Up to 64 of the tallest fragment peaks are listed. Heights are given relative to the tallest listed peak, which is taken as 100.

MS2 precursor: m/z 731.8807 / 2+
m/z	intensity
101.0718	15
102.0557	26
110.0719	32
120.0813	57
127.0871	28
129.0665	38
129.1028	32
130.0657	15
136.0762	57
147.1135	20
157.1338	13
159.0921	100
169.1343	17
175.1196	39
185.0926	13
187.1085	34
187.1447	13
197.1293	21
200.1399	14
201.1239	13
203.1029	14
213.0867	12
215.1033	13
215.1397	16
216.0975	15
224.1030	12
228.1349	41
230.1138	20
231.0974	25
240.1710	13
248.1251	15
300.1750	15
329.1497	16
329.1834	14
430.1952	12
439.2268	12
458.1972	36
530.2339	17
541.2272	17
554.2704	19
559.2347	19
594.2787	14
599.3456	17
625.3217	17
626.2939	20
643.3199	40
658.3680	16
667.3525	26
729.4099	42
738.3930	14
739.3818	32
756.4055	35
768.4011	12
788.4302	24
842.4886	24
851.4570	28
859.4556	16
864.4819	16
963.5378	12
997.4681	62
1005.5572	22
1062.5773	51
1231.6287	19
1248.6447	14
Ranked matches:
1. DVWGYIALNHFK	very strong, 99%
Mods: none
Calculated monoisotopic mass: 1461.7405 Da
Error: +4.3 ppm
Matched intensity: 37%
Measured neutral mass: 1461.747 Da
Peaks accounted for: [(110.0719, "H immonium"), (120.0813, "F immonium"), (129.1028, "y1-H2O"), (136.0762, "Y immonium"), (147.1135, "y1"), (159.0921, "W immonium"), (187.1085, "a2"), (215.1033, "b2"), (458.1972, "b4"), (658.3680, "y5"), (729.4099, "y6"), (842.4886, "y7"), (1005.5572, "y8"), (1062.5773, "y9"), (1231.6287, "y10-NH3"), (1248.6447, "y10")]

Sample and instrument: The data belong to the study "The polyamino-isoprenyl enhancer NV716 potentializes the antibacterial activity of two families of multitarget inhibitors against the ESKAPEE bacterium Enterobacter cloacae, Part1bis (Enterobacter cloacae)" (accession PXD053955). The sample was taken from Enterobacter cloacae. Recorded for this sample: strain: ATCC 23355; material: cell lysate; extract: streptavidin enrichment of click-labelled proteins. Digestion enzyme: trypsin. Data acquired on Q Exactive Plus. Note that fragments of known charge are reported as if singly charged.